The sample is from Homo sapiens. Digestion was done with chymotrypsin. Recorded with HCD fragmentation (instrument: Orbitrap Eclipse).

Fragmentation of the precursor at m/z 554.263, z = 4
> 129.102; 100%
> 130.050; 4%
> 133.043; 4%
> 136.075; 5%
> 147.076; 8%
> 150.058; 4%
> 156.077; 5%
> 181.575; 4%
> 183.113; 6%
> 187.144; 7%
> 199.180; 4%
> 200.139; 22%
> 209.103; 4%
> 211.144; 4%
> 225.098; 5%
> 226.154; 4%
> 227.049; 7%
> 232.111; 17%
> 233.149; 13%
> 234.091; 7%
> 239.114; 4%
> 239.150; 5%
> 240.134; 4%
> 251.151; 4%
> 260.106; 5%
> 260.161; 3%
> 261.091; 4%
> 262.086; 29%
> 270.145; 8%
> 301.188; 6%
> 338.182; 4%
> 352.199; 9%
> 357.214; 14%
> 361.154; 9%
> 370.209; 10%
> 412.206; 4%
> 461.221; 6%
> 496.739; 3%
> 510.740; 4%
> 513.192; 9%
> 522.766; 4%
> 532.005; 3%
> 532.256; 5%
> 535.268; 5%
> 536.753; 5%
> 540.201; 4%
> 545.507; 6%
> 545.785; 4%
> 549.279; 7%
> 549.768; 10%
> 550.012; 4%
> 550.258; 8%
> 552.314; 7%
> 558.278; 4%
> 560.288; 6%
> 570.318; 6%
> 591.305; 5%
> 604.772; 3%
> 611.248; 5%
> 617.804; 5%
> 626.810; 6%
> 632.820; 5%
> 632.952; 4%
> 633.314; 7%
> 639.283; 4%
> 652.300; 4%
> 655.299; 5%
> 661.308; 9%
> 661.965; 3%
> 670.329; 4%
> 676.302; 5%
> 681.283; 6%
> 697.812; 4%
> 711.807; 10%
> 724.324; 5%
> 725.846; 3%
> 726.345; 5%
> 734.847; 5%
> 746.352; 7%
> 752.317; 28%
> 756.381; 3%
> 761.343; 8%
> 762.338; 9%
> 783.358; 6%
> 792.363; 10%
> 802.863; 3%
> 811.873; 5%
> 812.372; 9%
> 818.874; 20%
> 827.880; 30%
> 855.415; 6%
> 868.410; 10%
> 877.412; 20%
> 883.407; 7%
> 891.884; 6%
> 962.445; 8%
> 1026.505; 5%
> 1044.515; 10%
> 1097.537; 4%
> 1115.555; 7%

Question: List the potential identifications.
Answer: AKTC(+57.02)VADESHAGC(+57.02)EKSLHTL [0.99]

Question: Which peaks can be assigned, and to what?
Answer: 133.043 -> imm. C(cam), 183.113 -> b2-NH3, 200.139 -> b2, 233.149 -> y2, 301.188 -> b3, 338.182 -> int(SLH), 352.199 -> y3-H2O, 361.154 -> int(TC(+57.02)V), 370.209 -> y3, 461.221 -> b4, 522.766 -> y9++, 549.279 -> y10-H2O++, 549.768 -> parent-H2O++++, 550.012 -> parent-NH3++++, 550.258 -> parent-NH3++++ iso1, 552.314 -> y5-H2O, 558.278 -> y10++, 560.288 -> b5, 570.318 -> y5, 617.804 -> y11-H2O++, 626.810 -> y11++, 661.308 -> b18+++, 670.329 -> y12++, 725.846 -> y13-H2O++, 726.345 -> y13-H2O++ iso1, 734.847 -> y13++, 746.352 -> b7, 783.358 -> y14-H2O++, 792.363 -> y14++, 818.874 -> y15-H2O++, 827.880 -> y15++, 868.410 -> y16-H2O++, 877.412 -> y16++, 1026.505 -> y9-H2O, 1044.515 -> y9, 1097.537 -> y10-H2O, 1115.555 -> y10

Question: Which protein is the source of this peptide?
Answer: Albumin (ALB, P02769, Bos taurus), residues 74 to 93.